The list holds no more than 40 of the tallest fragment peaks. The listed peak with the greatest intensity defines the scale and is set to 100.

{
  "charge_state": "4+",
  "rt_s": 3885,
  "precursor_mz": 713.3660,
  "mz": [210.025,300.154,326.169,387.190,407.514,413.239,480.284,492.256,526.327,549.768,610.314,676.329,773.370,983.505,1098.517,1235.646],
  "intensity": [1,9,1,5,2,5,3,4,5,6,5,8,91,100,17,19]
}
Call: DAILLASQDINEWAVIDPLPSYGHGR, probability 90%
Elemental formula: C128H196N34O40; Error: +0.0 ppm; Bond coverage: 7 of 25; Residues whose order the peaks leave open: D1-I3, A6-I16, P18-L19, S21-R26
Ions assigned: b3 = 300.154, IDP internal = 326.169, y7^2 = 387.190, b4 = 413.239, y9^2 = 492.256, b5 = 526.327, y10^2 = 549.768, y6 = 676.329, y7 = 773.370, y9 = 983.505, y10 = 1098.517

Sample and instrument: The digestion used trypsin. Measurements were performed with Q Exactive as the instrument.